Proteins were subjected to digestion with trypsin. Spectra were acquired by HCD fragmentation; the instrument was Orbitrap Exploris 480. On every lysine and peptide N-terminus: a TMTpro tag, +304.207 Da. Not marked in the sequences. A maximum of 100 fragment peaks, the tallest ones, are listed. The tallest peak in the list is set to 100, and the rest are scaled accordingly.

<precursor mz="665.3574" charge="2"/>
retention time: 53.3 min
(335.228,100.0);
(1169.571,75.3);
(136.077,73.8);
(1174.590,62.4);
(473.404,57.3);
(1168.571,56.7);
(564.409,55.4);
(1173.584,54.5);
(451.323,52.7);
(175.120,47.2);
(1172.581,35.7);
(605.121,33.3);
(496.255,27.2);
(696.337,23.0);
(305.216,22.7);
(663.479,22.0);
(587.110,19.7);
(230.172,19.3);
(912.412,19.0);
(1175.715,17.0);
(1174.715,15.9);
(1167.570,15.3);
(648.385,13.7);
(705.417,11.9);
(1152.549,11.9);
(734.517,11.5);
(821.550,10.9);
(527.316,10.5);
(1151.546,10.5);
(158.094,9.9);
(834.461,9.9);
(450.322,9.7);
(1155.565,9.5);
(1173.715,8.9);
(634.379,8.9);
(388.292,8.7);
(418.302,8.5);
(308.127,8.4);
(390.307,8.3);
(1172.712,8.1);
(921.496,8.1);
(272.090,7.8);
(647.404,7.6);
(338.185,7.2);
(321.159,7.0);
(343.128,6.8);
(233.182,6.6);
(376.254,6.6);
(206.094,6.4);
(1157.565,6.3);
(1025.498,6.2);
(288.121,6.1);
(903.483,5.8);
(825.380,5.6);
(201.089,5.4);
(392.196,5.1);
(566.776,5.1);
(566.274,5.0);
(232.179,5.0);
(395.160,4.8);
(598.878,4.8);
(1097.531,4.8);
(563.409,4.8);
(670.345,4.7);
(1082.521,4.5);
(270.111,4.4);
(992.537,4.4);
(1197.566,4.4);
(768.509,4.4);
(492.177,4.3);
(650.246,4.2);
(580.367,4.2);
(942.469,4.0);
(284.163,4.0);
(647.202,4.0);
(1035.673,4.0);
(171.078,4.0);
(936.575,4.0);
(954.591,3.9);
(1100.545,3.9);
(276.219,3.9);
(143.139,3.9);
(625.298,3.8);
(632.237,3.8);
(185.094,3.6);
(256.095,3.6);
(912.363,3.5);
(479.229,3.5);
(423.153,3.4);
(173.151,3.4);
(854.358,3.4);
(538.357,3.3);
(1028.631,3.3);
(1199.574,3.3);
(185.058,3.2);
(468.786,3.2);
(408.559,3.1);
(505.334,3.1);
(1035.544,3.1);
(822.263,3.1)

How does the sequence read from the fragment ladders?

For precursor m/z 665.3574 and charge 2+: neutral mass 1328.700 Da.

y series, read from the C-terminus, beginning at water plus a proton (19.018):
y1 175.120: +156.102 = R
y2 338.185: +163.065 = Y
y4 496.255: +158.070 = possibly A + S, or G + T
y5 625.298: +129.043 = E
y6 696.337: +71.039 = A
y7 825.380: +129.043 = E
y8 912.412: +87.032 = S
From: last y ion; to: whole peptide (MH+); difference: 417.30 = L/I with the terminal +304.21

b series, N-terminal residue first, counted from a proton (1.007):
b1 418.302: +417.295 = L/I with the terminal +304.21
b2 505.334: +87.032 = S
b3 634.379: +129.045 = E
b4 705.417: +71.038 = A
b5 834.461: +129.044 = E
b6 921.496: +87.035 = S
b7 992.537: +71.041 = A
Delta (MH+ - H2O - last b): 319.16 = possibly R + Y

For the matched peptide, ISEAESAYR, the calculated mass is 1328.690 Da. The steps do not tell L from I, so the letters chosen there are not shown by the ladders.

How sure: 99%
Peaks accounted for: immonium Y at 136.077; y1-NH3 at 158.094; y1 at 175.120; SEA-H2O internal at 270.111; SEA internal at 288.121; intact tag at 305.216; y2-NH3 at 321.159; y2 at 338.185; a1 at 390.307; y3-NH3 at 392.196; b1 at 418.302; y4-NH3 at 479.229; y4 at 496.255; b2 at 505.334; y5 at 625.298; b3 at 634.379; y6 at 696.337; b4 at 705.417; y7 at 825.380; b5 at 834.461; b6-H2O at 903.483; y8 at 912.412; b6 at 921.496; b7 at 992.537